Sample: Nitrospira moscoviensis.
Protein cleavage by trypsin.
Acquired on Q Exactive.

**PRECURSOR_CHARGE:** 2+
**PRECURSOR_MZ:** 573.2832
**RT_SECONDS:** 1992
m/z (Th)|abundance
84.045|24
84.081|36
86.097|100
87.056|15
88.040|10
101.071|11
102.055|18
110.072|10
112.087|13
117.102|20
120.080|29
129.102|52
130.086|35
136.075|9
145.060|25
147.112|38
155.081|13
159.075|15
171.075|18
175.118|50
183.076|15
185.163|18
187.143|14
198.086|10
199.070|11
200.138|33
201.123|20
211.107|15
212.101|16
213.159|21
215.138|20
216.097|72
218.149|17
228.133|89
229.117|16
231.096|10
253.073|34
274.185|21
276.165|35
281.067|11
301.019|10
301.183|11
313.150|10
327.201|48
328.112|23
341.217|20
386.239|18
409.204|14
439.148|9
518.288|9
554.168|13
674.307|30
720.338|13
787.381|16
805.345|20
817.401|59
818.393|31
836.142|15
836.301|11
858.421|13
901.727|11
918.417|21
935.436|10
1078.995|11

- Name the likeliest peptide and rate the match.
  VQIMPEGDTR (prob. 99%)

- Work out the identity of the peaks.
  84.045 is immonium E-18, 86.097 is immonium L/I, 88.040 is immonium D, 101.071 is immonium Q, 102.055 is immonium E, 112.087 is immonium R-17, 175.118 is y1, 200.138 is a2, 211.107 is b2-17, 228.133 is b2, 276.165 is y2, 341.217 is b3, 674.307 is y6, 805.345 is y7

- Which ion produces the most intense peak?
  mz=86.097; ion=immonium L/I; description=the immonium ion of leucine or isoleucine

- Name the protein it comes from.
  Catalase (katA, A0A0K2G6D1), residues 262 to 271.